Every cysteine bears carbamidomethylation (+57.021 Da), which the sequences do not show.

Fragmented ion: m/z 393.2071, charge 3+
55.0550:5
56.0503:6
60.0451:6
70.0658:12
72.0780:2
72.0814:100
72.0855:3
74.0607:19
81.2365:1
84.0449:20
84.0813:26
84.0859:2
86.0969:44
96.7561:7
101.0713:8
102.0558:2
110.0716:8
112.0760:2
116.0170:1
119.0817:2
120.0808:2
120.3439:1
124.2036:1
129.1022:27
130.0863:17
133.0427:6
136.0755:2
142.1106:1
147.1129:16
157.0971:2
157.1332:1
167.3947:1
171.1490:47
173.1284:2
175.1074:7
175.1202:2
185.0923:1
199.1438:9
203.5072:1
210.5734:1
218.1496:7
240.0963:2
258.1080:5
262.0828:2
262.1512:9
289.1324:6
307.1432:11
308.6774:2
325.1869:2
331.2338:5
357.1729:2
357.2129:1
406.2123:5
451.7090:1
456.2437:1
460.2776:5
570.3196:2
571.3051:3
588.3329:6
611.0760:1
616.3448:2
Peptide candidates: {"TTCKAPLVCK": "90%"}
Elemental formula: C49H88N14O15S2
Calculated monoisotopic mass: 1176.5995 Da
Precursor mass error: -0.0 ppm
Intensity explained: 60%
Backbone bonds with an ion: 4 of 9
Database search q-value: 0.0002
Precursor neutral mass: 1176.599 Da
Identified fragments: 70.0658 -> immonium P | 72.0814 -> immonium V | 74.0607 -> y1^2 | 84.0813 -> immonium K-NH3 | 86.0969 -> immonium L/I | 129.1022 -> y1-H2O | 130.0863 -> y1-NH3 | 133.0427 -> immonium C(cam) | 147.1129 -> y1 | 175.1074 -> a2 | 185.0923 -> b2-H2O | 289.1324 -> y2-H2O | 307.1432 -> y2 | 308.6774 -> y5^2 | 406.2123 -> y3 | 616.3448 -> y5
Looks chimeric with: VVQEIAK [z=2] - 199.1438 -> b2 | 218.1496 -> y2 | 331.2338 -> y3 | 456.2437 -> b4 | 460.2776 -> y4 | 588.3329 -> y5

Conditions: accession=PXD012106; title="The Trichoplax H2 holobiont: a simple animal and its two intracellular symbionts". The specimen is from Trichoplax sp. H2. Recorded for this sample: material: whole animals. Proteins were proteolysed with trypsin. Instrument used: Q Exactive. Fragmentation used: HCD.